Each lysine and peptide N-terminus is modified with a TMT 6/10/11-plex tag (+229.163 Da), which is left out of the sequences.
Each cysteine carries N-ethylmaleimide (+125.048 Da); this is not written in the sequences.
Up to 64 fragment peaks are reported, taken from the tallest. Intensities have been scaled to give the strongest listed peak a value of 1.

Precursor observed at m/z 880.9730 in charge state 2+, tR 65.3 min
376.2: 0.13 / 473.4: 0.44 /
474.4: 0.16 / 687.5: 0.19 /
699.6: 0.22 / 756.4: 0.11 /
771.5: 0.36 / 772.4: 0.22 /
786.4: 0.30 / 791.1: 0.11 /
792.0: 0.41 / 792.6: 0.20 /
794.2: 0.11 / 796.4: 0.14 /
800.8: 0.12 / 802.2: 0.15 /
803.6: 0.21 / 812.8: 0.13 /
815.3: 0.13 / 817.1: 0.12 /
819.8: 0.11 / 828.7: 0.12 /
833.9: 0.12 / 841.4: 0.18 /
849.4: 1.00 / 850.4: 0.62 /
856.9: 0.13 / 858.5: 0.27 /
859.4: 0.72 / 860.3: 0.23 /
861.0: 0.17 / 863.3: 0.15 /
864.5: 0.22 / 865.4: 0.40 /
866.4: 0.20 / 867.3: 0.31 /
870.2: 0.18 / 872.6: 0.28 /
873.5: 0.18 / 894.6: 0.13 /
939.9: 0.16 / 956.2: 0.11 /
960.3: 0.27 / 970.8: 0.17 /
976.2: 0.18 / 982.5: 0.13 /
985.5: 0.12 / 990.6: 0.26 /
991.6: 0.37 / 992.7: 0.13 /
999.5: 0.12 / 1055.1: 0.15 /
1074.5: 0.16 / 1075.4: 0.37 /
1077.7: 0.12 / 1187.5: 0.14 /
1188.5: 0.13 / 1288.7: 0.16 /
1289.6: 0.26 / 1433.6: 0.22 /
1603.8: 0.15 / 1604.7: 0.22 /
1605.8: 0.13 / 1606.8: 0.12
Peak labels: 376.2: y1, 473.4: y2, 687.5: y4, 990.6: y7, 771.5: b4, 1074.5: b7, 1187.5: b8, 1288.7: b9, 474.4: y2 isotope, 772.4: b4 isotope
First choice: VVCDGMDLTPK
How sure: fairly high, 90%
Other possibilities: none found
Molecular formula: C71[13C]8H131N15[15N]2O23S2; Explained intensity: 16%; Bonds covered: 5 of 10; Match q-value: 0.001; Protein's organism: Mus musculus; Precursor neutral mass: 1759.931 Da

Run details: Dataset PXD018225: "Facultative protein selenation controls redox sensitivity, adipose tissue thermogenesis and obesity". The biological material was derived from Mus musculus. The digesting enzyme was trypsin. Fragmentation: CID; instrument: LTQ Orbitrap Velos. MS2 resolution: low (0.5 m/z tolerance).